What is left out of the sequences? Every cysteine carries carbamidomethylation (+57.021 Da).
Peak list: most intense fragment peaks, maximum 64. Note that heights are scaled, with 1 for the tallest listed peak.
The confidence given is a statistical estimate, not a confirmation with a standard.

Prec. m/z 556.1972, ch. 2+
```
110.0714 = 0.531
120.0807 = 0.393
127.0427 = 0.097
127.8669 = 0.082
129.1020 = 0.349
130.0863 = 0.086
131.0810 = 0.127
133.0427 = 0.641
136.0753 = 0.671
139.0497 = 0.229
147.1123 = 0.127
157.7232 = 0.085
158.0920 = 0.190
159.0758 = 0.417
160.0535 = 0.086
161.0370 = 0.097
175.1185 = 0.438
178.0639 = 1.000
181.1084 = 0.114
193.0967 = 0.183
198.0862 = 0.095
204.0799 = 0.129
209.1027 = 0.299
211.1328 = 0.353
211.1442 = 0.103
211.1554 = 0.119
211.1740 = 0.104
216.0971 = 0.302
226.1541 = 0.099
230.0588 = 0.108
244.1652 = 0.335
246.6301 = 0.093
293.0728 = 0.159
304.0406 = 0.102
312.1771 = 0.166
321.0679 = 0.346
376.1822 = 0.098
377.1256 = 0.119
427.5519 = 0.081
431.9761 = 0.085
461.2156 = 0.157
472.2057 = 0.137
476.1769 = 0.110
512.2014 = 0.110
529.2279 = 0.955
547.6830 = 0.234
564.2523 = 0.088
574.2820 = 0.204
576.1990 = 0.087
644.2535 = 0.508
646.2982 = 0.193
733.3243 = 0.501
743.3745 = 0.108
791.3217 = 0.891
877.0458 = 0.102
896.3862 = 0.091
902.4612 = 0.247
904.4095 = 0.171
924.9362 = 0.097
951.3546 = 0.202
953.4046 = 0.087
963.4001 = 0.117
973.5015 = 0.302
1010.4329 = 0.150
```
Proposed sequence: CCFDGCHR [99%]
Modified residues: only the fixed ones; Formula: C42H62N16O14S3; Theoretical neutral mass: 1110.3794 Da; Precursor error: +0.4 ppm; Matched intensity: 40%; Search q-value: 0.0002; Protein: Neurogenic locus notch homolog protein 1-like isoform X1 (LOC116305499, A0A6P8IW82); Neutral mass: 1110.380 Da
Identified fragments: 110.0714 (H immonium), 120.0807 (F immonium), 133.0427 (a1), 158.0920 (y1-NH3), 175.1185 (y1), 293.0728 (a2), 312.1771 (y2), 321.0679 (b2), 472.2057 (y3), 476.1769 (y7++), 512.2014 (y4-NH3), 529.2279 (y4), 547.6830 (precursor-NH3++), 644.2535 (y5), 791.3217 (y6), 951.3546 (y7)

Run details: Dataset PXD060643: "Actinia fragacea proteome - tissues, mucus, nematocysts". The sample was prepared from Actinia fragacea. Experimental condition: material: nematocysts; extract: SDT buffer protein extract, trypsin digest. Digestion enzyme: trypsin. Measurements were performed with Q Exactive HF as the instrument.